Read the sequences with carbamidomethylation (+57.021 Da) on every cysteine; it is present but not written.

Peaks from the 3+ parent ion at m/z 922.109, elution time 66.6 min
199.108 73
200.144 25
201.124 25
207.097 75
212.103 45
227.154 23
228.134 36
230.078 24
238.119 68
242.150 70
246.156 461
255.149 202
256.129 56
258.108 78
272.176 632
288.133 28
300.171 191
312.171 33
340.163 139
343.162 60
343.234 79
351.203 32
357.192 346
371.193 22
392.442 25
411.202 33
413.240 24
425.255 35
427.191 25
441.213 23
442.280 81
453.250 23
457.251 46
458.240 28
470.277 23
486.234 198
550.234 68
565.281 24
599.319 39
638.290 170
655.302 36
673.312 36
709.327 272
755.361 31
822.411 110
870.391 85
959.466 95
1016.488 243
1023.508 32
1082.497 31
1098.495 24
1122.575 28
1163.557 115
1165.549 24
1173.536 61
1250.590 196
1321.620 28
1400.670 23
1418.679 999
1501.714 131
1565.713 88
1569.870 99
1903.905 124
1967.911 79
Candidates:
1. WIGIEPTPGTFM(ox)PASFGHLAGGYDAR (prob. 99%)
Mods: oxidation on M12; Chemical formula: C127H182N32O36S; Bonds covered: 16 of 25; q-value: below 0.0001; Source protein: Thimet oligopeptidase (M03 family) (G4LW91); Protein positions: 582-607; Taxon: Schistosoma mansoni; Precursor neutral mass: 2763.305 Da; Order taken from the database: W1-I2, P6-T7, P8-F11, G21-D24, A25-R26
Explained peaks:
199.108	internal-PT
238.119	internal-TPG-H2O
242.150	internal-LAG
246.156	y2
256.129	internal-TPG
272.176	a2
300.171	b2
357.192	b3
413.240	internal-IGIE
442.280	a4
470.277	b4
550.234	internal-PGTFM(ox)
599.319	b5
638.290	y6
709.327	y7
822.411	y8
959.466	y9
1016.488	y10
1163.557	y11
1250.590	y12
1321.620	y13
1400.670	y14-H2O
1418.679	y14
1501.714	y15-CH4SO
1565.713	y15
1903.905	y19-CH4SO
1967.911	y19

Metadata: The sample under study is from Schistosoma mansoni. Recorded for this sample: material: esophageal fragment; time: adult, 45 days after mouse infection. Digestion was done with trypsin.